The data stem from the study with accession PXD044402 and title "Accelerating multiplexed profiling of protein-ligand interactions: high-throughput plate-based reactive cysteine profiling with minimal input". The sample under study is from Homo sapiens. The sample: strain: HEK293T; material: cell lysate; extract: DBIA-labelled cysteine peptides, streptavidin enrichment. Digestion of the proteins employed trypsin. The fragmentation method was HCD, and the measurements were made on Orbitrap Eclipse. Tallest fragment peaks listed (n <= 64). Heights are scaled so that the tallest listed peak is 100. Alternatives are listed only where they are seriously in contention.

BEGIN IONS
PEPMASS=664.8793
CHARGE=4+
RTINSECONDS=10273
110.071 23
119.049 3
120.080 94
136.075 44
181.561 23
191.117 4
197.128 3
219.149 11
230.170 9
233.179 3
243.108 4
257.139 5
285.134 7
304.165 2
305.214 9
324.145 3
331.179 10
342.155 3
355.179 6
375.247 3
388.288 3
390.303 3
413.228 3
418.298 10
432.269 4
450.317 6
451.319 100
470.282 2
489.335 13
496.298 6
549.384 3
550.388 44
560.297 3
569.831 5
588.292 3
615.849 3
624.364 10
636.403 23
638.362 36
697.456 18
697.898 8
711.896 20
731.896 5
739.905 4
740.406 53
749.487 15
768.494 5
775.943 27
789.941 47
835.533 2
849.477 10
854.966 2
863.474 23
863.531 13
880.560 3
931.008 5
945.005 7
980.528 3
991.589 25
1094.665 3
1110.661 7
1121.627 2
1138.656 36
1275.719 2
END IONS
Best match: [TMTpro]-LAFLNQFHFGVFYAFVK[TMTpro]
Assignment confidence: 0.99
Chemical formula: C121[13C]14H192N24[15N]4O27 | Matched intensity: 79% | Bond coverage: 16 of 16 | From protein: V-type proton ATPase subunit d 1 (ATP6V0D1, P61421) | Protein positions: 304-320 | Order not fixed by the main ion series: none
Fragment assignments:
* 451.319 = y1
* 120.080 = F immonium
* 740.406 = b10++
* 789.941 = b11++
* 136.075 = Y immonium
* 550.388 = y2
* 638.362 = b8++
* 1138.656 = b7
* 991.589 = b6
* 636.403 = b3
* 863.474 = b12++
* 110.071 = H immonium
* 711.896 = b9++
* 697.456 = y3
* 749.487 = b4
* 863.531 = b5
* 489.335 = b2
* 418.298 = b1
* 305.214 = cleaved tag
* 285.134 = int(FH)
* 945.005 = b13++
* 1110.661 = a7
* 768.494 = y4
* 257.139 = int(FH-CO)
* 731.896 = b10-NH3++
* 243.108 = int(NQ)
* 342.155 = int(HFG)
* 390.303 = a1
* 980.528 = b14++
* 1121.627 = b7-NH3
* 1275.719 = b8
* 854.966 = b12-NH3++
* 304.165 = int(FGV)
* 835.533 = a5